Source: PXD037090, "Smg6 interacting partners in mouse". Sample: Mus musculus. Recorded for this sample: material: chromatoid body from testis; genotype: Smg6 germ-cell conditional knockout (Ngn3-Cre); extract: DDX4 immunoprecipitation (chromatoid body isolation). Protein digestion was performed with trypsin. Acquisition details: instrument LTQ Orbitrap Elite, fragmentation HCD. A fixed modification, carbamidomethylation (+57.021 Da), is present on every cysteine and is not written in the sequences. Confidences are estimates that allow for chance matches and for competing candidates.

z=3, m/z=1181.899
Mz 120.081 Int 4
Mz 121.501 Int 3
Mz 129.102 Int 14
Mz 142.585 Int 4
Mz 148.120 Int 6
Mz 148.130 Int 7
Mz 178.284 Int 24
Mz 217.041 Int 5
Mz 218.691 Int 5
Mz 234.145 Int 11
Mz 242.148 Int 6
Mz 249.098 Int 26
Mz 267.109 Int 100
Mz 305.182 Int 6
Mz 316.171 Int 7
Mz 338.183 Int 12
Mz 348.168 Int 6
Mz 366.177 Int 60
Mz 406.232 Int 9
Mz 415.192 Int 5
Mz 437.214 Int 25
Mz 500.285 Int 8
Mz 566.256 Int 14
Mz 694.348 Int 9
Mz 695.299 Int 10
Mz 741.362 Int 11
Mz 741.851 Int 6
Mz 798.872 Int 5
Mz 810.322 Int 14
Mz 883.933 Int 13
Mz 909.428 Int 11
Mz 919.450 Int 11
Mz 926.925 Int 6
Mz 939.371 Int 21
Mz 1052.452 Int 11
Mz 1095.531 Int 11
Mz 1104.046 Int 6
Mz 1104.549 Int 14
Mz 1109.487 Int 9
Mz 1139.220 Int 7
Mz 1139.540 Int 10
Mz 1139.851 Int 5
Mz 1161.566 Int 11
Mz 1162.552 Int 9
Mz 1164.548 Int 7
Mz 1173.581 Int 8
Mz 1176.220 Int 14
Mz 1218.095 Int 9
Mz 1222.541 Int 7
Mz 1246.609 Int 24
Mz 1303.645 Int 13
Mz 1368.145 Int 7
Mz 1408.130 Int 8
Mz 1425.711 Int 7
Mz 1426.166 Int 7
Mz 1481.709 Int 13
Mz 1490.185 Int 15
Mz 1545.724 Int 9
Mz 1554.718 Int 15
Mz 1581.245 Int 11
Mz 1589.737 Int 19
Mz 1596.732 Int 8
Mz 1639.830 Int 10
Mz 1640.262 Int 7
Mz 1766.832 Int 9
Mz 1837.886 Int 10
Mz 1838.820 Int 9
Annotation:
m/z 129.102: y1-H2O
m/z 234.145: y2
m/z 242.148: int QL
m/z 249.098: b2-H2O
m/z 267.109: b2
m/z 305.182: y3
m/z 338.183: a3
m/z 348.168: b3-H2O
m/z 366.177: b3
m/z 406.232: y4
m/z 437.214: b4
m/z 566.256: b5
m/z 694.348: y8
m/z 695.299: b6
m/z 741.362: y15^2
m/z 798.872: y16^2
m/z 810.322: b7
m/z 883.933: y18^2
m/z 909.428: y10
m/z 919.450: y19^2
m/z 939.371: b8
m/z 1052.452: b9
m/z 1095.531: y22-NH3^2
m/z 1104.046: y22^2
m/z 1104.549: y22^2 iso1
m/z 1109.487: b10
m/z 1161.566: y23^2
m/z 1162.552: y12-H2O
m/z 1173.581: b22-H2O^2
m/z 1176.220: parent-NH3^3
m/z 1218.095: y24^2
m/z 1222.541: b11
m/z 1246.609: y25^2
m/z 1481.709: y15
m/z 1545.724: y30-NH3^2
m/z 1581.245: y31-NH3^2
m/z 1589.737: y31^2
m/z 1596.732: y16
m/z 1766.832: y18
m/z 1837.886: y19
Candidate: [+42.0106]-SHVAEEDELGLDQQLAGLDLTSRDSQSGGSTASK 99%
Mods: acetylation on the N-terminus
Monoisotopic mass: 3542.6609 Da
Share of listed intensity explained: 74%
Species: Mus musculus
Measured neutral mass: 3542.675 Da
Order taken from the database: S1-H2, Q13-L15, G17-L18, L20-D24, S25-Q26, S27-S30, S33-K34